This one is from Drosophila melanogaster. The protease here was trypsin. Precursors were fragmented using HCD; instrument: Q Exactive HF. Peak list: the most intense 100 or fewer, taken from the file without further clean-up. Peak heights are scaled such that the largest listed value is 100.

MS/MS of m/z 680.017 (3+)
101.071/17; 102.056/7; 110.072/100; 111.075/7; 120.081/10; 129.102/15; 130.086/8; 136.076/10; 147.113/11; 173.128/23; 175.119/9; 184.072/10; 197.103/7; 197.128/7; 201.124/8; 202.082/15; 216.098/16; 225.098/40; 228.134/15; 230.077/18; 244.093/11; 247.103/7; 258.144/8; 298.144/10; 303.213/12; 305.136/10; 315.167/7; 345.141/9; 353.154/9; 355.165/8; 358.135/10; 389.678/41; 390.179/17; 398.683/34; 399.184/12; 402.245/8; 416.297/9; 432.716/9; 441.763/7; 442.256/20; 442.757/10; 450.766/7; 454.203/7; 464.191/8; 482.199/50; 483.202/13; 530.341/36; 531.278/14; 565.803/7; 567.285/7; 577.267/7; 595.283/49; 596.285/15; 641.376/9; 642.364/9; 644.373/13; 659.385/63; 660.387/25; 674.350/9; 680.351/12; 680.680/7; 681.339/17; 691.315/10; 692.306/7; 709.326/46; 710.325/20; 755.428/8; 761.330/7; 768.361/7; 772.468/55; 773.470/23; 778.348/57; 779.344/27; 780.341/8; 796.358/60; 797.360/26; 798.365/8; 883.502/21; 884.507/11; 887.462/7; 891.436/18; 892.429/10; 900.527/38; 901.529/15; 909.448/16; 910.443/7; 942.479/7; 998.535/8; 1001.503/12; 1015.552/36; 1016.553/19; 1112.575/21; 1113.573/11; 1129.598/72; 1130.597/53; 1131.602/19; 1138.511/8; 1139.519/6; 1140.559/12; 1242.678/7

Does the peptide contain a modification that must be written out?
Nope.

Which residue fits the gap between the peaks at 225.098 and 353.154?
They sit 128.056 apart, and that matches glutamine (Q) (residue mass 128.059).

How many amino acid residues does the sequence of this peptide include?
17 residues in total.

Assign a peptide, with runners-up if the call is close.
HSQELNSINDQLENLRK
How sure: high

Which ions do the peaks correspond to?
110.072 immonium H, 1129.598 y9+, 659.385 y5+, 796.358 b7+, 778.348 b7-H2O+, 772.468 y6+, 1130.597 y9+ iso1, 482.199 b4+, 595.283 b5+, 709.326 b6+, 389.678 b7-H2O++, 225.098 b2+, 900.527 y7+, 1015.552 y8+, 530.341 y4+, 398.683 b7++, 797.360 b7+ iso1, 660.387 y5+ iso1, 773.470 y6+ iso1, 173.128 internal-SI-CO, 1112.575 y9-NH3+, 883.502 y7-NH3+, 442.256 y7-NH3++, 710.325 b6+ iso1, 1016.553 y8+ iso1, 1131.602 y9+ iso2, 230.077 internal-ND, 891.436 b8-H2O+, 101.071 immonium Q, 390.179 b7-H2O++ iso1, 216.098 internal-SQ, 909.448 b8+, 129.102 y1-H2O+, 901.529 y7+ iso1, 202.082 internal-NS, 596.285 b5+ iso1, 228.134 internal-LN, 483.202 b4+ iso1, 399.184 b7++ iso1, 303.213 y2+, 1113.573 y9-NH3+ iso1, 244.093 internal-DQ, 147.113 y1+, 884.507 y7-NH3+ iso1, 691.315 b6-H2O+, 298.144 b5++, 358.135 internal-NDQ, 442.757 y7-NH3++ iso1, 184.072 internal-NS-H2O, 345.141 internal-SQE, 353.154 b3+, 416.297 y3+, 641.376 y5-H2O+, 642.364 y5-NH3+, 201.124 internal-SI, 1138.511 b10+, 998.535 y8-NH3+, 355.165 b6++, 464.191 b4-H2O+, 798.365 b7+ iso2, 130.086 y1-NH3+, 910.443 b8+ iso1, 441.763 y7-H2O++, 315.167 internal-LNS, 768.361 a7+, 102.056 immonium E, 692.306 b6-NH3+, 450.766 y7++, 577.267 b5-H2O+, 1242.678 y10+, 454.203 a4+, 567.285 a5+, 111.075 immonium H iso1, 197.103 a2+, 942.479 y16-NH3++, 1139.519 b10+ iso1

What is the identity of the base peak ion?
Peak at m/z 110.072, assigned immonium H: the immonium ion of histidine.

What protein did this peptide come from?
Myosin heavy chain, non-muscle (zip, Q99323), residues 1285 to 1301 (other genes whose proteins hold it: 1).